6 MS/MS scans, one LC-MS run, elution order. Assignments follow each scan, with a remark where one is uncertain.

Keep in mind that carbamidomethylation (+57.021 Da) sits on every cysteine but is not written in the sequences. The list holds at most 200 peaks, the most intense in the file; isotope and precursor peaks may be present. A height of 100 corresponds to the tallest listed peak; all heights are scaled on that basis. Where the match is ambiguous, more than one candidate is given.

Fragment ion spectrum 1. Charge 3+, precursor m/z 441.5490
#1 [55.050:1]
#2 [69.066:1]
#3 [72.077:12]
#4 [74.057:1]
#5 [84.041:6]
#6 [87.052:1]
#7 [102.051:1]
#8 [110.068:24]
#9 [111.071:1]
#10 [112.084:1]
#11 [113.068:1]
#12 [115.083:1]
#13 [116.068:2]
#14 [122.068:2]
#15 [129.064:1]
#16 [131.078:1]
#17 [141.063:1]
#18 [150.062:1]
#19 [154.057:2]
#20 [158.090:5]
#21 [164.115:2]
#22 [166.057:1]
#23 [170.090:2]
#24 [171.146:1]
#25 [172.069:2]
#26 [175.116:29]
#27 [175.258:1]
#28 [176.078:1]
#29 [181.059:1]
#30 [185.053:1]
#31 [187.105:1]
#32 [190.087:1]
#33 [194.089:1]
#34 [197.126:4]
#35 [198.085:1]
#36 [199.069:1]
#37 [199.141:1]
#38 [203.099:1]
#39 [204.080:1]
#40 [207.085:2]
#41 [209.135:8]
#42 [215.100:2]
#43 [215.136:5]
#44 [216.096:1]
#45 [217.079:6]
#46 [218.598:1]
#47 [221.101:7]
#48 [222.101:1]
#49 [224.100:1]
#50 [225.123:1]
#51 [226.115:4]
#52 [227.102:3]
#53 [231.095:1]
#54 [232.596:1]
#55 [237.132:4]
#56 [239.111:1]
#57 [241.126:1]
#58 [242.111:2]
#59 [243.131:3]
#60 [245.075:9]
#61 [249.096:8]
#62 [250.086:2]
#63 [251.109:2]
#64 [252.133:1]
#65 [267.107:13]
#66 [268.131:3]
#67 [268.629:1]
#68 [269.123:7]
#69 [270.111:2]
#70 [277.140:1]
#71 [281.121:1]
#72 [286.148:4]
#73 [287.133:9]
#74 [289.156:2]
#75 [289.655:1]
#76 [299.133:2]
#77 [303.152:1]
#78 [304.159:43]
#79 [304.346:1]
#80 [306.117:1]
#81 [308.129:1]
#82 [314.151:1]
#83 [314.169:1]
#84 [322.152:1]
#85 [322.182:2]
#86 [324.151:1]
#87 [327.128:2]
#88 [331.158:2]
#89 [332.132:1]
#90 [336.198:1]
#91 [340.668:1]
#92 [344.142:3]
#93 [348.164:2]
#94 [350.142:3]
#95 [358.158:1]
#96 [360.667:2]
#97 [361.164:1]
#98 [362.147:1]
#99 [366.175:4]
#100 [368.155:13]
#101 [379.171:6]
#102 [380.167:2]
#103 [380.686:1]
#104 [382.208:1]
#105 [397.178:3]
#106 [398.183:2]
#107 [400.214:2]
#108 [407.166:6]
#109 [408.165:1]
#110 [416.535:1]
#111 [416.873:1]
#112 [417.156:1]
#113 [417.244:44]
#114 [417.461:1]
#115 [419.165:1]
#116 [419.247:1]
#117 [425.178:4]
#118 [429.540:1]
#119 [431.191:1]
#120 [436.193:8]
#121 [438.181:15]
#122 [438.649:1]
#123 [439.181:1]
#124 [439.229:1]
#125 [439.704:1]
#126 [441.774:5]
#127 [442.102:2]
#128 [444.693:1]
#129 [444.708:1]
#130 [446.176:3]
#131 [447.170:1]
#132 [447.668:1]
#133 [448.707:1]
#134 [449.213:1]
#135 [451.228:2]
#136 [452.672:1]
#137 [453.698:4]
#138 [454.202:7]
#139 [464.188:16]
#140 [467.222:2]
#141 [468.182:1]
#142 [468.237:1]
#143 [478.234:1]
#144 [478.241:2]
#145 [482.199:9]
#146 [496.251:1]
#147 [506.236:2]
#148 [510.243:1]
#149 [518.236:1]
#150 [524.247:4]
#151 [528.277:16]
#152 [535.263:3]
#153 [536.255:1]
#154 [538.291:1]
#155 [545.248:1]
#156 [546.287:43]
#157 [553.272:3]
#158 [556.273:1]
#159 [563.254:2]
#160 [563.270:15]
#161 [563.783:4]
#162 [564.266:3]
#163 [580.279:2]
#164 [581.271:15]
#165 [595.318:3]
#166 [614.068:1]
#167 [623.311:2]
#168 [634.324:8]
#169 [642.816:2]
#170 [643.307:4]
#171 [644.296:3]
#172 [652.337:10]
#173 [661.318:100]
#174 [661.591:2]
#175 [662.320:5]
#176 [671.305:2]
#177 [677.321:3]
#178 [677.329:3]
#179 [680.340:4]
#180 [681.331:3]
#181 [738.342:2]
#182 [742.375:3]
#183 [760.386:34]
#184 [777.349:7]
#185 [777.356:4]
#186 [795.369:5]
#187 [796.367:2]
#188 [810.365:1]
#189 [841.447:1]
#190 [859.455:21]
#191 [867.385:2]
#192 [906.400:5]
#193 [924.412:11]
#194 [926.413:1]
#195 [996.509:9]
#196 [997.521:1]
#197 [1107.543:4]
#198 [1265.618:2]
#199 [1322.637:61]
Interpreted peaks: imm. H = 110.068; imm. H isotope = 111.071; y1-17 = 158.090; a3 = 170.090; y1 = 175.116; b3 = 198.085; internal DE-28 = 217.079; internal EI-18 = 225.123; b5^2+ = 232.596; internal EI = 243.131; internal DE = 245.075; internal EH-18 = 249.096; internal EH = 267.107; y2-18 = 286.148; y2-17 = 287.133; a4 = 299.133; y2 = 304.159; internal VVD = 314.169; y5-18^2+ = 322.152; b4 = 327.128; y5^2+ = 331.158; internal VDE = 344.142; internal EHV-18 = 348.164; internal DEI = 358.158; internal EHV = 366.175; b8-18^2+ = 380.167; y3-17 = 400.214; internal GT(-18.01)EH = 407.166; internal GT(-18.01)EH isotope = 408.165; y3 = 417.244; a5 = 436.193; b9-18^2+ = 444.693; b5-18 = 446.176; internal T(-18.01)EHV = 449.213; internal HVVD = 451.228; b9^2+ = 453.698; b5 = 464.188; b10^2+ = 510.243; y4-18 = 528.277; a6 = 535.263; b6-18 = 545.248; y4 = 546.287; b6 = 563.254; y9^2+ = 563.270; y5-18 = 643.307; y5-17 = 644.296; y5 = 661.318; y5 isotope = 662.320; y6-18 = 742.375; y6 = 760.386; b8 = 777.356; y7-18 = 841.447; y7 = 859.455; b9 = 906.400; y8 = 996.509; y8 isotope = 997.521; y9-18 = 1107.543; y11 = 1265.618; parent = 1322.637
Candidate: GGT(-18.01)EHVVDEIER (60%) / GGTE(-18.01)HVVDEIER (25%)
Neutral mass: 1321.625 Da

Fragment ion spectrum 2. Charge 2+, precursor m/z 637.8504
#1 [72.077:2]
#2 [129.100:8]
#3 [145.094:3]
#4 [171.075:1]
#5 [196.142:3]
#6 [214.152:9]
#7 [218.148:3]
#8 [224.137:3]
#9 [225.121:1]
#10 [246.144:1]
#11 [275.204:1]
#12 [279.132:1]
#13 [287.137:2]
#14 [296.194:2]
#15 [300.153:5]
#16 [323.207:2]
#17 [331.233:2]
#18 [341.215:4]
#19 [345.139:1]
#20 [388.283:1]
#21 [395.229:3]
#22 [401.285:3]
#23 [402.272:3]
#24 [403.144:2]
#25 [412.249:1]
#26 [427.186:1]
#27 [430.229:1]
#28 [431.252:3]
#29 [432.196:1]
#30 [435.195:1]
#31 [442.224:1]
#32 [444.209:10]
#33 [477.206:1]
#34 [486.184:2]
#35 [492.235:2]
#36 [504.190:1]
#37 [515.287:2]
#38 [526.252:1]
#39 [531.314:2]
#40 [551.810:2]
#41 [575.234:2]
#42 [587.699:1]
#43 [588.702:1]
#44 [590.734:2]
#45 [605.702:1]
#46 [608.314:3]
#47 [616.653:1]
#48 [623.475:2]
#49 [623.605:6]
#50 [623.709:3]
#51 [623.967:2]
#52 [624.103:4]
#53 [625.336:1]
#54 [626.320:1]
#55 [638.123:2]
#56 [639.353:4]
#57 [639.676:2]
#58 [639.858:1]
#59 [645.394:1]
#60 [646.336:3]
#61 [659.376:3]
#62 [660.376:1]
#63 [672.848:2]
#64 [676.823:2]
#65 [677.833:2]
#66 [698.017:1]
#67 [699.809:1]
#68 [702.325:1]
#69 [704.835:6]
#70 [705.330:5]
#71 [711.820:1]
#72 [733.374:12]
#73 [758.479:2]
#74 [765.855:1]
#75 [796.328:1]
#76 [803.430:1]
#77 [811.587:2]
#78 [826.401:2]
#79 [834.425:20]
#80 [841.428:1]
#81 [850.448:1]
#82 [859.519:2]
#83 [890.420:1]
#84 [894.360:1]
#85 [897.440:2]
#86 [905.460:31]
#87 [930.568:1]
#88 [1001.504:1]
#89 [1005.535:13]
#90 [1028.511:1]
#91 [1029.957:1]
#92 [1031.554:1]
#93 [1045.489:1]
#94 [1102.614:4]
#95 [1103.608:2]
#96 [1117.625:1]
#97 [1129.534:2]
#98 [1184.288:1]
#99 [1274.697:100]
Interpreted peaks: a2 = 145.094; y2 = 275.204; b4 = 345.139; y10^2+ = 551.810; y5 = 645.394; y6 = 758.479; y7 = 859.519; y8 = 930.568; y10 = 1102.614; y10 isotope = 1103.608; parent = 1274.697
Candidate: TAGDATLEQIKK (85%)
Intensity explained: 32% | Protein match: Large ribosomal subunit protein uL11 (rpl11, A0A1N5SI78) | Residues: 94-105 | Neutral mass: 1273.686 Da | Specificity: one end was not made by the enzyme

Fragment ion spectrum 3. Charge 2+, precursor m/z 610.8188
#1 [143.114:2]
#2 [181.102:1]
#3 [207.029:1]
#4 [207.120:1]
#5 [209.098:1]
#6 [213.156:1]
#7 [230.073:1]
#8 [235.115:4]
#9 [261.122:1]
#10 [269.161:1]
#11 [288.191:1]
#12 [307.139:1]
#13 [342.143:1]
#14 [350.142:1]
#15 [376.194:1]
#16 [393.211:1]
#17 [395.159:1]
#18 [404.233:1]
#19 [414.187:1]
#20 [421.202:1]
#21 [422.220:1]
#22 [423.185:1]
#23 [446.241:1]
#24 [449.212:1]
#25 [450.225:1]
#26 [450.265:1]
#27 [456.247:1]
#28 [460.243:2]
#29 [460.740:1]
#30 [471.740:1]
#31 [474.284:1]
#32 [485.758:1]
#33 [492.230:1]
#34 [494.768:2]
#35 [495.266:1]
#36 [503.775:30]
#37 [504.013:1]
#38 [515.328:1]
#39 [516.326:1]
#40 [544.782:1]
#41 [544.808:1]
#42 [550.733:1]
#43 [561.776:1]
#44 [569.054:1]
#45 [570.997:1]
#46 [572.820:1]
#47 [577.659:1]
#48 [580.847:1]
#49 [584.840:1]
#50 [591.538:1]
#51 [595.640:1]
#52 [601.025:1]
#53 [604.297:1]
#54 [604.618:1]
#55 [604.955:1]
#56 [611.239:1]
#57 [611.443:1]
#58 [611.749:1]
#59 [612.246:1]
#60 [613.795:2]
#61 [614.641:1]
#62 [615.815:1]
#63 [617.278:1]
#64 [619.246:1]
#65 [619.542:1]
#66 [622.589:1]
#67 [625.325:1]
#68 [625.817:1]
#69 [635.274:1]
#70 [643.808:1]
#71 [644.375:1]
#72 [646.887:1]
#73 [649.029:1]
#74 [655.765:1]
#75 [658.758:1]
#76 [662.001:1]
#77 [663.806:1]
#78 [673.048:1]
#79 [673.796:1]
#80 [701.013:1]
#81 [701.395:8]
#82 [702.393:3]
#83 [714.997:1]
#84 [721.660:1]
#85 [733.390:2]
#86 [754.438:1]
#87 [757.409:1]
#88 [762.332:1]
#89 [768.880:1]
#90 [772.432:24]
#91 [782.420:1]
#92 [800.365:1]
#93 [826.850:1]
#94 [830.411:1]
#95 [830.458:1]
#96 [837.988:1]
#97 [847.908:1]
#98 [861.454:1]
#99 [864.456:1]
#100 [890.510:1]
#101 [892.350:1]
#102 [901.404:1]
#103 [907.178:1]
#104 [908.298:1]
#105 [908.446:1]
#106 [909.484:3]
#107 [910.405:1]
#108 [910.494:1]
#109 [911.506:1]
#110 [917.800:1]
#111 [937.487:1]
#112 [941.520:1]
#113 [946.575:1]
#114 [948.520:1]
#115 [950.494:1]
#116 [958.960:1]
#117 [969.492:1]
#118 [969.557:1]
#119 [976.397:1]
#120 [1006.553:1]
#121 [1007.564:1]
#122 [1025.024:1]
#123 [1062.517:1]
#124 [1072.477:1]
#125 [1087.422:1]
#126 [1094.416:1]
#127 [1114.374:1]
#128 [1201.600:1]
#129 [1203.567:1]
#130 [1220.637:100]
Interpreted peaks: y9-18^2+ = 446.241; b4 = 449.212; y10-18^2+ = 494.768; y10-18^2+ isotope = 495.266; y10^2+ = 503.775; y5 = 515.328; y6 = 644.375; y7 = 701.395; y7 isotope = 702.393; y8 = 772.432; y9 = 909.484; y9 isotope = 910.494; y9 2nd isotope = 911.506; y10 = 1006.553; y10 isotope = 1007.564; parent = 1220.637
Candidate: VDPHAGEIAVGR (90%)
Intensity explained: 74% | Protein match: Elongation factor 2 (fusA, A0A1N5VJN9) | Residues: 301-312 | Neutral mass: 1219.623 Da | Specificity: one end was not made by the enzyme

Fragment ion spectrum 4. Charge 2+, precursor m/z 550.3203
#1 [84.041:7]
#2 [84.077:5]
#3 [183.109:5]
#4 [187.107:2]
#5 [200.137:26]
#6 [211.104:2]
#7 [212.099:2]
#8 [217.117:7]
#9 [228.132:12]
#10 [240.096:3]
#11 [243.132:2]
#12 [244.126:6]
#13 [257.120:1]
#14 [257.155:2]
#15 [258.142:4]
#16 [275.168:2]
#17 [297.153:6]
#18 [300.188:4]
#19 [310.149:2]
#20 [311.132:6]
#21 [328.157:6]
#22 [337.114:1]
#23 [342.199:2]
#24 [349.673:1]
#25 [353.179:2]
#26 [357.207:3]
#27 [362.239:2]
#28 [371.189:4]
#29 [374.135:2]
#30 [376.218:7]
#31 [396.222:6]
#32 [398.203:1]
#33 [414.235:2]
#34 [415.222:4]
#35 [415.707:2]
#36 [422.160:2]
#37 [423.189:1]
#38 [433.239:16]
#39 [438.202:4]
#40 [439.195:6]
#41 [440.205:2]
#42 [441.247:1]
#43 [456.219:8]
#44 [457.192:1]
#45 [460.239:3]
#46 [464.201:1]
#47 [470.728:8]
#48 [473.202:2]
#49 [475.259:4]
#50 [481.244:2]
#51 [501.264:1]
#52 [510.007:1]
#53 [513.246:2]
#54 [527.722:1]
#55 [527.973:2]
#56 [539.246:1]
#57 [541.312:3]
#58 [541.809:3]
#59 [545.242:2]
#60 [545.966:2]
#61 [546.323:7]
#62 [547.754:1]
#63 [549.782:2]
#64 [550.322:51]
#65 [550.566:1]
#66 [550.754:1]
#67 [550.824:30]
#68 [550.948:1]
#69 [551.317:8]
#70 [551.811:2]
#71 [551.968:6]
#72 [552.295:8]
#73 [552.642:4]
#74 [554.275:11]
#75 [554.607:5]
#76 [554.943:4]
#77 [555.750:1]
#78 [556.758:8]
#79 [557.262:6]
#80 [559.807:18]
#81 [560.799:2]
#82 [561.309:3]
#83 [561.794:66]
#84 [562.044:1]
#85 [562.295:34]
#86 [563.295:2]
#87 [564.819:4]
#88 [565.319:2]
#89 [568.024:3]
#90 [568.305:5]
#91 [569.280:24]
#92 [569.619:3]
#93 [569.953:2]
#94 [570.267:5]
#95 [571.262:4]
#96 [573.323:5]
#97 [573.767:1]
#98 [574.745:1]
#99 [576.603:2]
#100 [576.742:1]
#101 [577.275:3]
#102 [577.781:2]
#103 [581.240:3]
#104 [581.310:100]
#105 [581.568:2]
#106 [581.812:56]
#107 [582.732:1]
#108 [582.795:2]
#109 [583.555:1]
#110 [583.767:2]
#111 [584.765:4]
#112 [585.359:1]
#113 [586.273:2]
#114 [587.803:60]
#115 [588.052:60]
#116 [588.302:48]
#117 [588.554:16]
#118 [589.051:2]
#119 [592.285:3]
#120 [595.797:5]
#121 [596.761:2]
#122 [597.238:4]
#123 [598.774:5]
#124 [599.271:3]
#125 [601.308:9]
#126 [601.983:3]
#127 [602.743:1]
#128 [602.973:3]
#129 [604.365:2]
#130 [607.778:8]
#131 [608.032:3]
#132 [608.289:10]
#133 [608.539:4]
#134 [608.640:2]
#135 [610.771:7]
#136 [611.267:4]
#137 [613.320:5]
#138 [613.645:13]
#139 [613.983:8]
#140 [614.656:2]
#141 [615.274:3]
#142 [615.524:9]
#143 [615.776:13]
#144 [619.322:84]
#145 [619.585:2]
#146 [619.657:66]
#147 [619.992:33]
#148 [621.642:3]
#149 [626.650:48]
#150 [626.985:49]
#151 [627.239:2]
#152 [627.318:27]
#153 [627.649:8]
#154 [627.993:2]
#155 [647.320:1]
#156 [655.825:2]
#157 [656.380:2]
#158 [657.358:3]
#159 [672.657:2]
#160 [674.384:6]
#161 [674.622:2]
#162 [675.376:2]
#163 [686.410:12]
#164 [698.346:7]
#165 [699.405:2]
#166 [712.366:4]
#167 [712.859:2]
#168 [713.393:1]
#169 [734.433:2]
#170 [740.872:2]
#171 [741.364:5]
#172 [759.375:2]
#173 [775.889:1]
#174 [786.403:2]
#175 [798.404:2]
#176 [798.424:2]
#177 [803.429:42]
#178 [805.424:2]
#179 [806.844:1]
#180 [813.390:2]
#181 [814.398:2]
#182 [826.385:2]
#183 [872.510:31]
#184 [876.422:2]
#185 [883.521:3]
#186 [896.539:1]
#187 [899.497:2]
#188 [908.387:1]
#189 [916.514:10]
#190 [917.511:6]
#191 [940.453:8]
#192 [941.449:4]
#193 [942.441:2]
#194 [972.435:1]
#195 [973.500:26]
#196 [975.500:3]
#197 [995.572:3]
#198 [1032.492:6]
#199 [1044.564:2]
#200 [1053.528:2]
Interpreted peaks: a2 = 200.137; b2-17 = 211.104; y2 = 217.117; b2 = 228.132; b3-18 = 297.153; b4-18 = 396.222; b4 = 414.235; y4 = 460.239; parent-18^2+ = 541.312; parent-18^2+ isotope = 541.809; parent^2+ = 550.322; parent^2+ isotope = 550.824; y5 = 573.323; y6 = 686.410; y8 = 872.510; b8 = 883.521
Candidate: NLSVILDKPT (30%)
Neutral mass: 1098.626 Da

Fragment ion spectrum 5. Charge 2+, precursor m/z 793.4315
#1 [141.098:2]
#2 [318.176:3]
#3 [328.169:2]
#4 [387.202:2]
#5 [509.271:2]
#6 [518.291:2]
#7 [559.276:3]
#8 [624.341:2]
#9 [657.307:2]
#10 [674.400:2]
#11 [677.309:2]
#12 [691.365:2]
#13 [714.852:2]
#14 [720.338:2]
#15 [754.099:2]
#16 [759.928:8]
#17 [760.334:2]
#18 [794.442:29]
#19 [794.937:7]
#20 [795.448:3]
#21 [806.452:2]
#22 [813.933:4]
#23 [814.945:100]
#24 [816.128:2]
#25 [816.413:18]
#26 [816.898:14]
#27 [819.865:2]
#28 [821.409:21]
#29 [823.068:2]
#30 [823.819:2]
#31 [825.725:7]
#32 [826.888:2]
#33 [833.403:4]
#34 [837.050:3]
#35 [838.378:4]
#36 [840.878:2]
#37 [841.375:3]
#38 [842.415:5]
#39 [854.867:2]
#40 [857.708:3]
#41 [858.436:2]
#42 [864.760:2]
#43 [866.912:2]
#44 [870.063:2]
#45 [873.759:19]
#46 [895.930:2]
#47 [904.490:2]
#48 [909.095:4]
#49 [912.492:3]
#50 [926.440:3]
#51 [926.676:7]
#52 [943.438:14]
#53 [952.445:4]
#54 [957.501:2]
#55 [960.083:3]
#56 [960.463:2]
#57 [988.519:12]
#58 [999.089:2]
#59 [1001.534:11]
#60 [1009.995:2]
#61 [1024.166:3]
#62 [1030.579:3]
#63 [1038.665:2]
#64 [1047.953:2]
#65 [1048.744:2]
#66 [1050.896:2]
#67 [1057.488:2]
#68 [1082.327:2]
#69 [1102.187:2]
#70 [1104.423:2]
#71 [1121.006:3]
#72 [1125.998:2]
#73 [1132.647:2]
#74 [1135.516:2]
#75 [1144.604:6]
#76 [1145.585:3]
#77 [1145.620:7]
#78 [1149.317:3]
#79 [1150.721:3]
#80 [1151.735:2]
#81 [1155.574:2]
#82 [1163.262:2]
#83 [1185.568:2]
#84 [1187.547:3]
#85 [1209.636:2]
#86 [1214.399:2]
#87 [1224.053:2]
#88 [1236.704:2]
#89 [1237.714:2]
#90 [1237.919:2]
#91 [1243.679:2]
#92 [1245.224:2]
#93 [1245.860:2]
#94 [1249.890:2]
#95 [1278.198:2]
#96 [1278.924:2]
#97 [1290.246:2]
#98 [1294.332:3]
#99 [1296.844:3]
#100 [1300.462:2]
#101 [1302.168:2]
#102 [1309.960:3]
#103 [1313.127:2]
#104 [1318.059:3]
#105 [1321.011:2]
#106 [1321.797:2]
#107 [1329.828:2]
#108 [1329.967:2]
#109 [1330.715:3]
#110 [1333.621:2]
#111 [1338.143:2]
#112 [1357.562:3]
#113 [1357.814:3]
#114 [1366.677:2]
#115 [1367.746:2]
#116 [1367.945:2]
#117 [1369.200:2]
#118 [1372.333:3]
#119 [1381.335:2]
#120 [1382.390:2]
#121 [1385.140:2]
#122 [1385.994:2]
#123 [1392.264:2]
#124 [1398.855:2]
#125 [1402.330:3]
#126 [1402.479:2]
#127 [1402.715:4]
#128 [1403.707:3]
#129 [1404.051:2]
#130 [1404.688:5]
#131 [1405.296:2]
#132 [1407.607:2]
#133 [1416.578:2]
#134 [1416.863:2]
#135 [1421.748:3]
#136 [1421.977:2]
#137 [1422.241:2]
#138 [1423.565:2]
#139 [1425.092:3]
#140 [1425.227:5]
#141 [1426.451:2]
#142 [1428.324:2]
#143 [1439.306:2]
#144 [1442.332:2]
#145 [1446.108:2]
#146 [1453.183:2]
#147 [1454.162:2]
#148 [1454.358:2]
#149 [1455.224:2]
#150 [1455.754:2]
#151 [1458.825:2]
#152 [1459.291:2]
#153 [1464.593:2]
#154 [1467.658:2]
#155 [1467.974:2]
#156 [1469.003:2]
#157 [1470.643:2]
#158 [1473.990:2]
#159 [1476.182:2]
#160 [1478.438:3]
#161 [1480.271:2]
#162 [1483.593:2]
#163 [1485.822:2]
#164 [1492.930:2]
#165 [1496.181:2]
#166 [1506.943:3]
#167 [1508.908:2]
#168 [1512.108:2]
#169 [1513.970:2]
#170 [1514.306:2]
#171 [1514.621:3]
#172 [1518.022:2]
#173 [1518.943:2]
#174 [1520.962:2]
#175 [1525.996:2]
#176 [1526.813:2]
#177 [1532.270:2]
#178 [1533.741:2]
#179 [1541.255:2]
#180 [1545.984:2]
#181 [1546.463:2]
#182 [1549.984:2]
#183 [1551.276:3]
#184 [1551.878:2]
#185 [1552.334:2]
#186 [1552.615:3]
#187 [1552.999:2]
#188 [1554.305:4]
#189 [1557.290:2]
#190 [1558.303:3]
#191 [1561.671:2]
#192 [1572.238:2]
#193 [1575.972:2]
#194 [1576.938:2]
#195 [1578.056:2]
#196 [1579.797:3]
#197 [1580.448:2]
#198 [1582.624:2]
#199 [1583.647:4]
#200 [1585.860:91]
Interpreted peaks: y6 = 674.400; b10 = 912.492; y10 = 1030.579; y11 = 1144.604; b13 = 1236.704; b13 isotope = 1237.714; y12 = 1243.679; y13 = 1330.715; b14 = 1367.746
Candidate: AAISVNDAGLKPVMVT (50%)
Neutral mass: 1584.848 Da

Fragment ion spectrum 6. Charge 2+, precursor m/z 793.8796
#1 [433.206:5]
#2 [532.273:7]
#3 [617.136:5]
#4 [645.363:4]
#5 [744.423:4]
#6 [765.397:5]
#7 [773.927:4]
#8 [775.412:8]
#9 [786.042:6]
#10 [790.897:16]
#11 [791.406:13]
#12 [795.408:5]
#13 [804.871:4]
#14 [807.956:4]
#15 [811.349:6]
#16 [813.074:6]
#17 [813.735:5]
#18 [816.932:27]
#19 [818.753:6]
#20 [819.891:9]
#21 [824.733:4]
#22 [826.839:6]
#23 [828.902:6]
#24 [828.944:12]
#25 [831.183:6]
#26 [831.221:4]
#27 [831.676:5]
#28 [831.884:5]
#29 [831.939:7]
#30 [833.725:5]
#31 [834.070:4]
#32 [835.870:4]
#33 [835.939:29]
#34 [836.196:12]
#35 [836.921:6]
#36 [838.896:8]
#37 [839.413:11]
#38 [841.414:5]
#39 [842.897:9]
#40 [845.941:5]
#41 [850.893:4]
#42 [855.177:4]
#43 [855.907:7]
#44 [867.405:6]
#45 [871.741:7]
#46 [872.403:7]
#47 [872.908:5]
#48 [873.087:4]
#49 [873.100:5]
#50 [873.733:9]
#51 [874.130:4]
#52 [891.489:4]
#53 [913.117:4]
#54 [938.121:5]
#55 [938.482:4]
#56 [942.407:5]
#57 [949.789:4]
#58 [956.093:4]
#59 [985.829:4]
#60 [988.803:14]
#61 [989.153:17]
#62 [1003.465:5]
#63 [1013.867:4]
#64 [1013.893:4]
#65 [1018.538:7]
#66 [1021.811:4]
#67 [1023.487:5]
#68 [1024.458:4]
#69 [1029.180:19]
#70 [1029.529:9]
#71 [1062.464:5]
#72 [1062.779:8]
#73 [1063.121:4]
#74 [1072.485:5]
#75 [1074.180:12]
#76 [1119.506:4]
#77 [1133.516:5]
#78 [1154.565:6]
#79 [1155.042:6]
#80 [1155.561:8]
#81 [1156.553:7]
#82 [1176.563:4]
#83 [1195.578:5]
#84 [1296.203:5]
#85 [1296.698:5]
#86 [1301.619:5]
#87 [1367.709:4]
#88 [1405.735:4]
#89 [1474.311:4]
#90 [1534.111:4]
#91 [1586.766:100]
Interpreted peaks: b4 = 433.206; b5 = 532.273; b6 = 645.363; y8 = 942.407; y10 = 1154.565; y10 isotope = 1155.561; y11 = 1301.619
Candidate: N(+0.98)GLFVIDSFTDTEK (40%)
Neutral mass: 1585.745 Da

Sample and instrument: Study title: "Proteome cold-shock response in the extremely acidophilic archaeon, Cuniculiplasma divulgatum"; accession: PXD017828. The sample material stems from Cuniculiplasma divulgatum. Recorded for this sample: strain: S5 (JCM 30642T); material: cells; medium: modified DSMZ medium 88. Protein digestion was performed with trypsin.